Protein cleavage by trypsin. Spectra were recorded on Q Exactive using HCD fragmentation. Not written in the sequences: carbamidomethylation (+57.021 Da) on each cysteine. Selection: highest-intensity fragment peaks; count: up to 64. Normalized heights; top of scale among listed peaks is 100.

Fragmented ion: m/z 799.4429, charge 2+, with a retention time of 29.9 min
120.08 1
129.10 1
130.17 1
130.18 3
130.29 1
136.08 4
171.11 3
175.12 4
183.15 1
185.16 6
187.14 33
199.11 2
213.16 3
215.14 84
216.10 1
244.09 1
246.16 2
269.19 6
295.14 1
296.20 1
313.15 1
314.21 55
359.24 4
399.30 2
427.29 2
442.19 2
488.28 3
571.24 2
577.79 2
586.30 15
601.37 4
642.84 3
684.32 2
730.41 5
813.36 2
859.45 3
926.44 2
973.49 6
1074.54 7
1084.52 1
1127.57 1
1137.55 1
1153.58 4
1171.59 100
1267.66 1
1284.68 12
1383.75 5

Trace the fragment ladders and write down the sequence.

The uncharged mass of the precursor at m/z 799.4429 (2+) is 1596.871 Da.

Here is the y series, read from the C-terminus and starting from water plus a proton (19.018):
y1 175.12: +156.10 = R
y2 246.16: +71.04 = A
y3 359.24: +113.08 = L/I
y4 488.28: +129.04 = E
y5 601.37: +113.09 = L/I
y6 730.41: +129.04 = E
y7 859.45: +129.04 = E
y8 973.49: +114.04 = N
y9 1074.54: +101.05 = T
y10 1171.59: +97.05 = P
y11 1284.68: +113.09 = L/I
y12 1383.75: +99.07 = V
Final y -> MH+: 214.13 = a gap (could be L/I + T, in either order)

From the N-terminus, the b series, with one proton (1.007) as its origin:
b2 215.14: +214.13 = a gap (could be L/I + T, in either order)
b3 314.21: +99.07 = V
b4 427.29: +113.08 = L/I

What the steps support is [214.13 Da]VLPTNEELELAR; they leave the rest open. Any L could be I.

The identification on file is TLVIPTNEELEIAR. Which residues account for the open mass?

TL weighs 214.132, for the gap of 214.13.
Total: 1596.872 Da calculated, 1596.871 Da from the precursor.

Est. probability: 99%
Assigned peaks: {"175.12": "y1 +R", "246.16": "y2 +A", "359.24": "y3 +I", "488.28": "y4 +E", "601.37": "y5 +L", "730.41": "y6 +E", "859.45": "y7 +E", "973.49": "y8 +N", "1074.54": "y9 +T", "1171.59": "y10 +P", "586.30": "y10^2", "1284.68": "y11 +I", "642.84": "y11^2", "1383.75": "y12 +V", "215.14": "b2 +TL", "314.21": "b3 +V", "427.29": "b4 +I", "1153.58": "y10-18", "577.79": "y10-17^2", "1267.66": "y11-17", "296.20": "b3-18", "187.14": "a2", "399.30": "a4", "171.11": "int. PT-28", "185.16": "int. LV-28", "199.11": "int. PT", "213.16": "int. LV", "216.10": "int. TN", "244.09": "int. NE", "295.14": "int. PTN-18", "313.15": "int. PTN", "442.19": "int. PTNE", "571.24": "int. PTNEE", "684.32": "int. PTNEEL"}